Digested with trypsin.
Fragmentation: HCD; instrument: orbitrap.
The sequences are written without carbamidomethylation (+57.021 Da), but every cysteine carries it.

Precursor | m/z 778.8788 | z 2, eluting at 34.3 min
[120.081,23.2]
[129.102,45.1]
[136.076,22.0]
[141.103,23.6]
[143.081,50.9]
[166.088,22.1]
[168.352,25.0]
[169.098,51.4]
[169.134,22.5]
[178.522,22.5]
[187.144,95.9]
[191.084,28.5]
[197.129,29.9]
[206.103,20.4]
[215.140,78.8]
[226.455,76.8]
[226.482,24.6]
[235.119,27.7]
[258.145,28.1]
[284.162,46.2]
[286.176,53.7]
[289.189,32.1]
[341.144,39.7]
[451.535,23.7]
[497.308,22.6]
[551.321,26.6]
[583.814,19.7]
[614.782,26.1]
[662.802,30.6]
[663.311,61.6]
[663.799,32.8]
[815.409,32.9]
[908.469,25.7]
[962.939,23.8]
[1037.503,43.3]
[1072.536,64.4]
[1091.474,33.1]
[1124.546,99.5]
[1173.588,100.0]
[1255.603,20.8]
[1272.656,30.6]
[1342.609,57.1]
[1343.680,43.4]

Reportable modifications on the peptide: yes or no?
The answer is no.

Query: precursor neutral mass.
1555.743 Da [(m/z − 1.00728) × 2].

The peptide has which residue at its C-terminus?
That is lysine (K).

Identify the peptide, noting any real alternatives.
LTSMSEDELYVAAK
ID confidence: 99%

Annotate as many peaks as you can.
289.19 y3, 551.32 y5, 908.47 y8, 1037.50 y9, 1124.55 y10, 1255.60 y11, 1342.61 y12, 215.14 b2, 129.10 y1-H2O, 662.80 y12-H2O++, 663.31 y12-NH3++, 197.13 b2-H2O, 284.16 b3-H2O, 187.14 a2, 136.08 imm. Y
Probable co-eluting peptide: TIAVTGSIATDHLMK, charge 2, m/z 779.42; its peaks: 286.18 b3, 815.41 y7, 1173.59 y11, 1272.66 y12